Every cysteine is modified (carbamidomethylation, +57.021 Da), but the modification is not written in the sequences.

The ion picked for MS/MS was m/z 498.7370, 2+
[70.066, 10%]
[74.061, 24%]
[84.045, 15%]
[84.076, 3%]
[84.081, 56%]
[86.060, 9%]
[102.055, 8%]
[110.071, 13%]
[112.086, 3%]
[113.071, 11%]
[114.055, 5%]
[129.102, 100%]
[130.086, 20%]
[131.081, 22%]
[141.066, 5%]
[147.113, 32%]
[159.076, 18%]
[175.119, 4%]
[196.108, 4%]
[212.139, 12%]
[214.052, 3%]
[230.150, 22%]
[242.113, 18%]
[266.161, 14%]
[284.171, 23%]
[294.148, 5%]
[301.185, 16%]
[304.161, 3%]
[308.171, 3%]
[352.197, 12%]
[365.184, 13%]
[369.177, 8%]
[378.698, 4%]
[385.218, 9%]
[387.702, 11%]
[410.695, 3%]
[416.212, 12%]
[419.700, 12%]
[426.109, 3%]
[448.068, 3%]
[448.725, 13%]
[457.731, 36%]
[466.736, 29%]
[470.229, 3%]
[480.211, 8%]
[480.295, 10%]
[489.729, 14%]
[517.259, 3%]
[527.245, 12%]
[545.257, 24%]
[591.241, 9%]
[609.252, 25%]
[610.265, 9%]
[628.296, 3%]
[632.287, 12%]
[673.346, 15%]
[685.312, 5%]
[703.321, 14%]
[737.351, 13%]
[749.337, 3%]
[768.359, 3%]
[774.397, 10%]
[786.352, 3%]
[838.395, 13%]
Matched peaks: 74.06 immonium T, 84.05 immonium E-H2O, 84.08 immonium K-NH3, 102.06 immonium E, 129.10 y1-H2O, 130.09 y1-NH3, 131.08 a2, 141.07 b2-H2O, 147.11 y1, 159.08 b2, 230.15 y2-CH4SO, 242.11 b3-H2O, 294.15 y2, 301.19 y3-CH4SO, 365.18 y3, 369.18 y6++, 387.70 y7-CH4SO++, 410.70 y7-H2O++, 416.21 y4-CH4SO, 419.70 y7++, 466.74 parent-CH4SO++, 470.23 y8++, 480.21 y4, 489.73 parent-H2O++, 517.26 b5, 545.26 y5-CH4SO, 591.24 y5-H2O, 609.25 y5, 632.29 b6, 673.35 y6-CH4SO, 685.31 b7-H2O, 703.32 b7, 737.35 y6, 774.40 y7-CH4SO, 838.40 y7
Matches:
- GTTKEDAM(+15.99)K [secure, 99%]
Modified residues: oxidation on M8 | Formula: C39H69N11O17S | Intensity explained: 72% | Measured neutral mass: 995.459 Da

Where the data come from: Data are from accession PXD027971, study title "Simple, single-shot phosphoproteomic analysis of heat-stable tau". Organisms in this study: Macaca mulatta and Rattus norvegicus. Digestion: trypsin. Data acquired on Q Exactive.